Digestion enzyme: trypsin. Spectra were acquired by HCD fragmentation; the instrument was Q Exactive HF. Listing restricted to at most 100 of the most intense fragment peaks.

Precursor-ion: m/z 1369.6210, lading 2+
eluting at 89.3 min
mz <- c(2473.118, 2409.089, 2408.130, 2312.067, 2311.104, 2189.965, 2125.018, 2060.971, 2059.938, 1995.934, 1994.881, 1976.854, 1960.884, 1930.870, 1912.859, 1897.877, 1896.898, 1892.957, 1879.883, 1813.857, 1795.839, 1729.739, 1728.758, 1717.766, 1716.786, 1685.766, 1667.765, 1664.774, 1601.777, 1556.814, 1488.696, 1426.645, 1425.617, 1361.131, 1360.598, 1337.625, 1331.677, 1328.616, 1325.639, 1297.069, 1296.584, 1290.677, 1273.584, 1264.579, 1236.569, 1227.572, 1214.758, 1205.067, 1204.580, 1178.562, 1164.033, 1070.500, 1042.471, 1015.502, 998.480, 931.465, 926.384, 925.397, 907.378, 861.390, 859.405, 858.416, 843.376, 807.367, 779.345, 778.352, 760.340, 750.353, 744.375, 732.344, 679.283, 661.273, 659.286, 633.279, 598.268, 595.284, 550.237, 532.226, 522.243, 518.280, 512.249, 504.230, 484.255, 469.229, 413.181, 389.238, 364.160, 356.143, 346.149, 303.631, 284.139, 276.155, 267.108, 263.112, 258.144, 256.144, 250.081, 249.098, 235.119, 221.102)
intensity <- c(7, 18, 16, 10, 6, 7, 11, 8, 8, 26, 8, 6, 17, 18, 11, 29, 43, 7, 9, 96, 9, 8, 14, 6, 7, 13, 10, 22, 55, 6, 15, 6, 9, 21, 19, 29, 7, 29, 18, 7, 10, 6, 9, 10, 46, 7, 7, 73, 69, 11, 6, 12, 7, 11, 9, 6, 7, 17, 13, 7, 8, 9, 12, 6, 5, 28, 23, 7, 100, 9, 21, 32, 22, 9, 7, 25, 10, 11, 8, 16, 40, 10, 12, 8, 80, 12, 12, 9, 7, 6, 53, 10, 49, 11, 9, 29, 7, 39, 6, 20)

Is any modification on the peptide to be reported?
Yes, namely oxidation on M7.

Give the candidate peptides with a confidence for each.
EHPWEVM(+15.99)PDLYFYRDPEEIEK (99%)

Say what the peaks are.
744.375  y6
1813.857  y14
413.181  internal PWE
1204.580  y19-64^2
1601.777  y12
284.139  internal PW
267.108  b2
1236.569  y19^2
1896.898  y15-64
512.249  internal PWEV
249.098  b2-18
661.273  b5-18
1337.625  precursor-64^2
256.144  internal PW-28
778.352  b6
760.340  b6-18
659.286  internal PWEVM(+15.99)
679.283  b5
1360.598  precursor-18^2
1930.870  b15-64
1325.639  y10
925.397  b7
1960.884  y15
2408.130  y19-64
518.280  y4
1488.696  y11
907.378  b7-18
364.160  b3
389.238  y3
2125.018  y17-64
1178.562  y9
1015.502  y8
532.226  b4-18
550.237  b4
1296.584  b20^2
276.155  y2
356.143  internal PEE
998.480  y8-17
258.144  y2-18
1795.839  y14-18
469.229  internal PEEI
859.405  y7
2059.938  y16
522.243  a4
1994.881  b15
346.149  b3-18
750.353  a6
598.268  internal PEEIE
1716.786  y13
861.390  b7-64
1227.572  y19-18^2
235.119  internal HP
1976.854  b15-18

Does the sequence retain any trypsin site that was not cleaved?
1 missed: after R14.

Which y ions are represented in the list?
y2, y3, y4, y6, y7, y8, y9, y10, y11, y12, y13, y14, y15, y16 and y19.

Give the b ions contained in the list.
b2, b3, b4, b5, b6, b7, b15 and b20.